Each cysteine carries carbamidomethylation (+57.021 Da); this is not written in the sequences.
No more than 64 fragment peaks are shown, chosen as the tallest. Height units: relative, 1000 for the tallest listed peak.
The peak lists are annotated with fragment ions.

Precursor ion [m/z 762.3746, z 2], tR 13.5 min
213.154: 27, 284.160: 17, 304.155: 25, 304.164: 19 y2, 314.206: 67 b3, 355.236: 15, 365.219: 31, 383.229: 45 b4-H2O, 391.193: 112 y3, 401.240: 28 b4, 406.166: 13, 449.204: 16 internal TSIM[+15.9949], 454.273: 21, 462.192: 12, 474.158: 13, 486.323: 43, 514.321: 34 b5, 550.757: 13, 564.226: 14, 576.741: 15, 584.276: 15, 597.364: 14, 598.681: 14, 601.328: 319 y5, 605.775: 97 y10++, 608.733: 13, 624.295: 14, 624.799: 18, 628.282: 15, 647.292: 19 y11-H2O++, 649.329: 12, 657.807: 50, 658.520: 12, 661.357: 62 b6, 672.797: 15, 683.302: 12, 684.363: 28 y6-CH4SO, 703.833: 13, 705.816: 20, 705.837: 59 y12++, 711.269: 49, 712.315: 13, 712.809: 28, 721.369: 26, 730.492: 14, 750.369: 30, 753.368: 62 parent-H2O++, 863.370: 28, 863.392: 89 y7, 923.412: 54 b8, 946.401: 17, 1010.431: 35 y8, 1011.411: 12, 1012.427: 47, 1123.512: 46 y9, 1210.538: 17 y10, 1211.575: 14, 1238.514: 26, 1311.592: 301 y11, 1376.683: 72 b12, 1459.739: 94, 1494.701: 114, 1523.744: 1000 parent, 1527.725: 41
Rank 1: LVTSIM[+15.9949]DM[+15.9949]PISRE - near certain
Elemental formula: C63H110N16O23S2
Monoisotopic mass: 1522.7371 Da
Explained intensity: 71%
Bond coverage: 10 of 12
From protein: Sorting nexin MVP1 (MVP1, P40959)
Residues: 499-511
Species: Saccharomyces cerevisiae
Precursor neutral mass: 1522.735 Da
Residues whose order the peaks leave open: D7-M8, P9-I10

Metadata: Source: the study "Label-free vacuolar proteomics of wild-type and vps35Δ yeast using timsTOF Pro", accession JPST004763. The specimen is from Saccharomyces cerevisiae. Recorded for this sample: strain: BY4741; material: isolated vacuoles; genotype: wild type; time: stationary phase. Digestion: trypsin. Data were collected on timsTOF Pro.